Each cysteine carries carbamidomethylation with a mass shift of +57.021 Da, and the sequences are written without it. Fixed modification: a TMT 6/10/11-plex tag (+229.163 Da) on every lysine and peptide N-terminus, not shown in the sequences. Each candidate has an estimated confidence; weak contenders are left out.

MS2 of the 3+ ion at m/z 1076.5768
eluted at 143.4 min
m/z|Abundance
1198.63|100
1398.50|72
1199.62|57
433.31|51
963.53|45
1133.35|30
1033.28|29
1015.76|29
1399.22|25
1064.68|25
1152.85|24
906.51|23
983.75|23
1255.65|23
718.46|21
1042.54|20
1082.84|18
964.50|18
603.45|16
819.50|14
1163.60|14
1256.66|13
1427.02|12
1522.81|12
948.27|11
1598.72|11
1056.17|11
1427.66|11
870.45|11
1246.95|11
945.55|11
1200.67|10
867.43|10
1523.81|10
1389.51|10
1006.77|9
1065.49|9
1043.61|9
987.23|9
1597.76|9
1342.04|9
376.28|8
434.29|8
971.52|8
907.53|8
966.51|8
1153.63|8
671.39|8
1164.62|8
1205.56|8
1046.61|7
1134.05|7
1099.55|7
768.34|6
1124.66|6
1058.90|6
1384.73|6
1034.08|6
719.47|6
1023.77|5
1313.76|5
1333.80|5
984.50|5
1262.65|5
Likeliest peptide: VWGVGNEAGVGPGLGEWAVVTGSTDGIGK
Confidence: very strong
Modifications: only the fixed ones; Formula: C139[13C]8H229N35[15N]2O44; Monoisotopic mass: 3226.7028 Da; Mass error: +1.8 ppm; Bond coverage: 19 of 28; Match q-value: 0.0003; Source protein: Very-long-chain 3-oxoacyl-CoA reductase (HSD17B12, Q53GQ0); Position in protein: 36-64; Species: Homo sapiens; Neutral mass: 3226.709 Da; Residues whose order the peaks leave open: V1-V4, G5-E7, P12-L14, G15-W17
Interpreted peaks: 1198.63 b10 | 1398.50 b27^2 | 1199.62 b10+i | 433.31 y2 | 963.53 y8 | 1133.35 b21^2 | 1033.28 b19^2 | 1015.76 y19^2 | 1064.68 y9 | 1152.85 b22-18^2 | 906.51 y7 | 983.75 b18^2 | 1255.65 b11 or b24^2 | 718.46 y5 | 1042.54 b8 | 1082.84 b20^2 | 964.50 y8+i | 603.45 y4 | 819.50 y6 | 1163.60 y10 | 1427.02 b28^2 | 1522.81 b14 | 948.27 b17^2 | 1056.17 y20-18^2 | 945.55 y8-18 | 1523.81 b14+i | 1006.77 y19-18^2 | 1065.49 y9+i | 1043.61 b8+i | 987.23 y18^2 | 1342.04 b26^2 | 376.28 y1 | 434.29 y2+i | 971.52 b7 | 907.53 y7+i | 671.39 b4 | 1164.62 y10+i | 1046.61 y9-18 | 1099.55 b9 | 719.47 y5+i | 1333.80 y12 | 1262.65 y11

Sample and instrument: The sample was taken from Homo sapiens. Experimental condition: fraction: 18. Digestion enzyme: trypsin. Instrument = Orbitrap Fusion Lumos; fragmentation = CID. The fragment scans are low resolution (about ±0.5 m/z).